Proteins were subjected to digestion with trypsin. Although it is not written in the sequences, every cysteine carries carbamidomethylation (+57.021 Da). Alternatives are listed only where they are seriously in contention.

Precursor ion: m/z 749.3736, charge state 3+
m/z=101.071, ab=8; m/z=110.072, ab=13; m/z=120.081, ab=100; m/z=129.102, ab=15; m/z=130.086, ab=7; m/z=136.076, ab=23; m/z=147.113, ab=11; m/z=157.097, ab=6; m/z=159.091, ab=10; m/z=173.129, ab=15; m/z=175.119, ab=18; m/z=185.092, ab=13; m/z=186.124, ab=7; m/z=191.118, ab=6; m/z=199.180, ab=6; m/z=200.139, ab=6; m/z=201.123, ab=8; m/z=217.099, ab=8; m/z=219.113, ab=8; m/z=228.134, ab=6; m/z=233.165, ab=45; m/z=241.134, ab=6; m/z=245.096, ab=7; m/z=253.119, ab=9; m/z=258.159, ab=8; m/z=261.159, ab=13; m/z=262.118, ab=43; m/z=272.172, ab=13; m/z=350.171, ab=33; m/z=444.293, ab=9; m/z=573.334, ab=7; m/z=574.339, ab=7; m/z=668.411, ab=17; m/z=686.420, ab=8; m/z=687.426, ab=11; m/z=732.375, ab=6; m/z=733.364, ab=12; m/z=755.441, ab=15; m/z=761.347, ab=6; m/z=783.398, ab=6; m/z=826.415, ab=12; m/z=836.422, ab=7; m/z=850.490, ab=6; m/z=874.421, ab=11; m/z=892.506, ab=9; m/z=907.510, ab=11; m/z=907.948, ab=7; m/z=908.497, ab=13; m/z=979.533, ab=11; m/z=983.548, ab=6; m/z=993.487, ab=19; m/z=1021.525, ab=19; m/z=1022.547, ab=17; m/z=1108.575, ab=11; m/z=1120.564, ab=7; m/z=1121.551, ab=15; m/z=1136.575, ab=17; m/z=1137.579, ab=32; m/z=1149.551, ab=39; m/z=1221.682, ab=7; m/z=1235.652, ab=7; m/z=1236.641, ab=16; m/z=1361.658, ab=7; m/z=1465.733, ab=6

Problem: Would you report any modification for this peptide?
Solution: No, none.

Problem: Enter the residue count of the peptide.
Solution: Number of residues: 20.

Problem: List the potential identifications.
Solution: FLGNYSVDELESHSPLSVPR (firm)

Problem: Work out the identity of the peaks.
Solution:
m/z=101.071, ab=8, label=none; m/z=110.072, ab=13, label=H immonium; m/z=120.081, ab=100, label=F immonium; m/z=129.102, ab=15, label=none; m/z=130.086, ab=7, label=none; m/z=136.076, ab=23, label=Y immonium; m/z=147.113, ab=11, label=none; m/z=157.097, ab=6, label=internal SP-CO; m/z=159.091, ab=10, label=none; m/z=173.129, ab=15, label=internal LS-CO; m/z=175.119, ab=18, label=y1; m/z=185.092, ab=13, label=internal SP; m/z=186.124, ab=7, label=y3++; m/z=191.118, ab=6, label=none; m/z=199.180, ab=6, label=none; m/z=200.139, ab=6, label=none; m/z=201.123, ab=8, label=internal LS; m/z=217.099, ab=8, label=none; m/z=219.113, ab=8, label=none; m/z=228.134, ab=6, label=none; m/z=233.165, ab=45, label=a2; m/z=241.134, ab=6, label=none; m/z=245.096, ab=7, label=none; m/z=253.119, ab=9, label=none; m/z=258.159, ab=8, label=none; m/z=261.159, ab=13, label=b2; m/z=262.118, ab=43, label=none; m/z=272.172, ab=13, label=y2; m/z=350.171, ab=33, label=internal YSV; m/z=444.293, ab=9, label=none; m/z=573.334, ab=7, label=none; m/z=574.339, ab=7, label=none; m/z=668.411, ab=17, label=y6; m/z=686.420, ab=8, label=none; m/z=687.426, ab=11, label=none; m/z=732.375, ab=6, label=none; m/z=733.364, ab=12, label=y13++; m/z=755.441, ab=15, label=y7; m/z=761.347, ab=6, label=none; m/z=783.398, ab=6, label=none; m/z=826.415, ab=12, label=y15++; m/z=836.422, ab=7, label=none; m/z=850.490, ab=6, label=none; m/z=874.421, ab=11, label=none; m/z=892.506, ab=9, label=y8; m/z=907.510, ab=11, label=none; m/z=907.948, ab=7, label=y16++; m/z=908.497, ab=13, label=none; m/z=979.533, ab=11, label=y9; m/z=983.548, ab=6, label=none; m/z=993.487, ab=19, label=y18++; m/z=1021.525, ab=19, label=none; m/z=1022.547, ab=17, label=none; m/z=1108.575, ab=11, label=y10; m/z=1120.564, ab=7, label=none; m/z=1121.551, ab=15, label=none; m/z=1136.575, ab=17, label=none; m/z=1137.579, ab=32, label=none; m/z=1149.551, ab=39, label=none; m/z=1221.682, ab=7, label=none; m/z=1235.652, ab=7, label=none; m/z=1236.641, ab=16, label=none; m/z=1361.658, ab=7, label=none; m/z=1465.733, ab=6, label=y13

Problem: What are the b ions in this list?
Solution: b2.

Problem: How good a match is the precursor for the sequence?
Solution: Theoretical m/z 749.3744; mass error -1.1 ppm.

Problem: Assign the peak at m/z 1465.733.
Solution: The peak at m/z 1465.733 belongs to y13, i.e. the last 13 residues (DELESHSPLSVPR), charge 1+.